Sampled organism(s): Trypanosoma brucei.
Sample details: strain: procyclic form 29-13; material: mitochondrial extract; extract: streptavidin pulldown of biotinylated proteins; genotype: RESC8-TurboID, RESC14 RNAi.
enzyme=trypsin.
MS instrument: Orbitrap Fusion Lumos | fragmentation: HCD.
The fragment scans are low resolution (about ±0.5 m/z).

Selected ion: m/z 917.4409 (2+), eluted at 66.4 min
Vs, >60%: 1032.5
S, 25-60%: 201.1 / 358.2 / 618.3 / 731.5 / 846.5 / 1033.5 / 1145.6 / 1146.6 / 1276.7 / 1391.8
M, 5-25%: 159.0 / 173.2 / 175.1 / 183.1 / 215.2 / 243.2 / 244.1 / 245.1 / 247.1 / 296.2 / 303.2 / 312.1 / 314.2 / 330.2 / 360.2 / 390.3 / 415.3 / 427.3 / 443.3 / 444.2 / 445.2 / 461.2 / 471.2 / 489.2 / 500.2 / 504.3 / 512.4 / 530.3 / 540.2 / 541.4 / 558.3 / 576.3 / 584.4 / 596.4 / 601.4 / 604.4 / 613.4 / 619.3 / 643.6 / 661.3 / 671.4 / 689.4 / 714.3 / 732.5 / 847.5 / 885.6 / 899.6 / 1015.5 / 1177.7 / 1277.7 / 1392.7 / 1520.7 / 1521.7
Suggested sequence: LSLEDMIDADINNSQR 0.99
Theoretical neutral mass: 1832.8574 Da; Precursor mass error: +5.3 ppm; Explained intensity: 75%; Backbone bonds with an ion: 13 of 15; Protein: DUF2779 domain-containing protein (Tb11.02.4660, Q384Y7); Protein's organism: Trypanosoma brucei; Neutral mass: 1832.867 Da; Order not fixed by the main ion series: L1-S2, D8-A9
Ion assignments: a_2 (173.2) | y_1 (175.1) | b_2-H2O (183.1) | b_2 (201.1) | b_3-H2O (296.2) | y_2 (303.2) | b_3 (314.2) | y_3 (390.3) | a_4 (415.3) | b_4 (443.3) | y_4 (504.3) | a_5 (530.3) | b_5-H2O (540.2) | b_5 (558.3) | y_5-NH3 (601.4) | y_5 (618.3) | y_5 isotope (619.3) | a_6 (661.3) | b_6-H2O (671.4) | b_6 (689.4) | y_6-NH3 (714.3) | y_6 (731.5) | y_6 isotope (732.5) | y_7 (846.5) | y_7 isotope (847.5) | b_8-H2O or y_8-H2O (899.6) | y_9-NH3 (1015.5) | y_9 (1032.5) | y_9 isotope (1033.5) | y_10 (1145.6) | y_10 isotope (1146.6) | y_11 (1276.7) | y_11 isotope (1277.7) | y_12 (1391.8) | y_12 isotope (1392.7) | y_13 (1520.7) | y_13 isotope (1521.7)